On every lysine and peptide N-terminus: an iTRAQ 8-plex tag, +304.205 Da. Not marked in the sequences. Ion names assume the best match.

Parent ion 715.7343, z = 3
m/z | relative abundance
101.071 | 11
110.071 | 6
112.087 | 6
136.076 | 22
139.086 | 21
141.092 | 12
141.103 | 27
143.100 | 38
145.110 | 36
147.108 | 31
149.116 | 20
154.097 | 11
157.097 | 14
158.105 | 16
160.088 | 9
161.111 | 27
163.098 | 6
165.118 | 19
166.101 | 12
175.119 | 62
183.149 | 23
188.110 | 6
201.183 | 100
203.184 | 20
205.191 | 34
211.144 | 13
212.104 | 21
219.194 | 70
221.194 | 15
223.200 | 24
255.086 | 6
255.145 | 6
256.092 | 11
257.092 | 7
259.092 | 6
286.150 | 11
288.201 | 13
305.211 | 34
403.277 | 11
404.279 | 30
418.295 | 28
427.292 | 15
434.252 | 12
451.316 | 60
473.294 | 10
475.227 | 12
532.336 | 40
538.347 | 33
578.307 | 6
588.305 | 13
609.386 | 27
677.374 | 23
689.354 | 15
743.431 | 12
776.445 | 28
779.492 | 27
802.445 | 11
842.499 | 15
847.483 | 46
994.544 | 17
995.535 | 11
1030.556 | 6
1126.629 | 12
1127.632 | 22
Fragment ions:
* 451.316 = y1
* 538.347 = y2
* 609.386 = y3
* 779.492 = y5
* 578.307 = b3
* 677.374 = b4
* 776.445 = b5
* 847.483 = b6
* 994.544 = b7
* 305.211 = whole tag
Sequences that fit:
#1 TGDVVAFGESVGLASK	99%
Monoisotopic mass: 2144.1939 Da
Intensity explained: 22%
Bond coverage: 9 of 15
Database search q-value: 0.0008
Residues the ladder does not order: T1-D3, G8-V11, G12-L13

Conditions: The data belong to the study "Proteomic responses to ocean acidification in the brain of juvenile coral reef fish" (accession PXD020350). The origin of the sample is Acanthochromis polyacanthus. Experimental condition: material: whole brain; time: juvenile, 5 weeks old; extract: protein, tryptic peptides, SCX fractionated; mixed channels: control and elevated CO2 (short-term, long-term, inter-generational) for sensitive and tolerant parental phenotypes. Peptides were generated by digestion with trypsin. These spectra were measured on Q Exactive HF.